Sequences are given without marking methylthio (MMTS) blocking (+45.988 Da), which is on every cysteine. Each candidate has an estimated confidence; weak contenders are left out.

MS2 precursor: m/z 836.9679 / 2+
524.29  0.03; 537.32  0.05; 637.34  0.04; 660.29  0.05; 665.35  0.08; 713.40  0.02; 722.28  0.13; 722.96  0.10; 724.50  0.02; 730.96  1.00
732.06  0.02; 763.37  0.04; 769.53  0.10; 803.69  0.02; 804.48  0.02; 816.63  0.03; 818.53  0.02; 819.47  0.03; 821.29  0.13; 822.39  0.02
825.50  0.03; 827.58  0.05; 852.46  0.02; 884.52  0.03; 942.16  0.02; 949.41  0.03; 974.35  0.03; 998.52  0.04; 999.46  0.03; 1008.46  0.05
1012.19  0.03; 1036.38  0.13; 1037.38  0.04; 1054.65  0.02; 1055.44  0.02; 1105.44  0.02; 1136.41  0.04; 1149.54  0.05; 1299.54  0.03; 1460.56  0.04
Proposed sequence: VIPDVISQGVQYNLK
Confidence: 99%
Alternatives: none found
Modified residues: none
Elemental formula: C76H125N19O23
Explained intensity: 71%
Bond coverage: 8 of 14
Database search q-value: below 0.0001
Protein: Phosphatidylethanolamine-binding protein (BEMITA_LOCUS5888, A0A9P0A6P6)
Residues: 75-89
Taxon: Bemisia tabaci
Peak identities: 537.32 = y4, 665.35 = y5, 821.29 = y7, 949.41 = y8, 1036.38 = y9, 1149.54 = y10, 1460.56 = y13, 730.96 = y13^2, 524.29 = b5, 637.34 = b6, 724.50 = b7, 852.46 = b8, 1008.46 = b10, 1136.41 = b11, 1299.54 = b12, 722.28 = y13-H2O^2 or y13-NH3^2, 822.39 = y7 13C, 1037.38 = y9 13C

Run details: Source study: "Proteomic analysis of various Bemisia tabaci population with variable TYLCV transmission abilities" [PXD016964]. Source species: Bemisia tabaci. Recorded for this sample: material: whole adult insects; medium: cotton seedlings. Cleaved with trypsin. The mass spectrometer was LTQ Orbitrap Velos. Fragment tolerance: 0.5 m/z.